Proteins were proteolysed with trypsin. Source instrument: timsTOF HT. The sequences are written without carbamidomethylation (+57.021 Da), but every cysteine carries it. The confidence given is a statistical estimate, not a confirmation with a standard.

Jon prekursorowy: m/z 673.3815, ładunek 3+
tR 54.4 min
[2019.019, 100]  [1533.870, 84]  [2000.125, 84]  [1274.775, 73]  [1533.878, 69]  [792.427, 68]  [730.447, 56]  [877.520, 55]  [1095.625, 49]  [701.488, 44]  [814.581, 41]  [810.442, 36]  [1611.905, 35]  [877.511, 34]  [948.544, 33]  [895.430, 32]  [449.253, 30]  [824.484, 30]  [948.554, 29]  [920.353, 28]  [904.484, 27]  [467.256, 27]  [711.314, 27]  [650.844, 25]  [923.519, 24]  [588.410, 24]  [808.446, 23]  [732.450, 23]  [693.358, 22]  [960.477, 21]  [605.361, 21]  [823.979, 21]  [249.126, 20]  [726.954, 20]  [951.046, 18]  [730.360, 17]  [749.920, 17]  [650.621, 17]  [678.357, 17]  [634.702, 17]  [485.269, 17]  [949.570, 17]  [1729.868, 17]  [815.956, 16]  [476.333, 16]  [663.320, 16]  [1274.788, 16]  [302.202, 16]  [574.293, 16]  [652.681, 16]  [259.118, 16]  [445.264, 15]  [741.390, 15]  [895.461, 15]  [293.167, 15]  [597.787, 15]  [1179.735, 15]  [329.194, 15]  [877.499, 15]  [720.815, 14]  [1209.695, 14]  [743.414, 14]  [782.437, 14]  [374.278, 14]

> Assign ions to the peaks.
374.278: y3; 467.256: b4-18; 485.269: b4; 693.358: b6-18; 730.447: y6; 782.437: a7; 792.427: b7-18; 810.442: b7; 823.979: y14^2; 824.484: y14^2 iso1; 877.511: y7; 923.519: b8; 948.554: y8; 1095.625: y9; 1533.870: y13

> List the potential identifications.
* ENKIPEVLFAFNEIVKK | 99%

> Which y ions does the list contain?
y3, y6, y7, y8, y9, y13 and y14.

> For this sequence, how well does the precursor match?
Compared with the calculated m/z (673.3822), the error amounts to -1.1 ppm.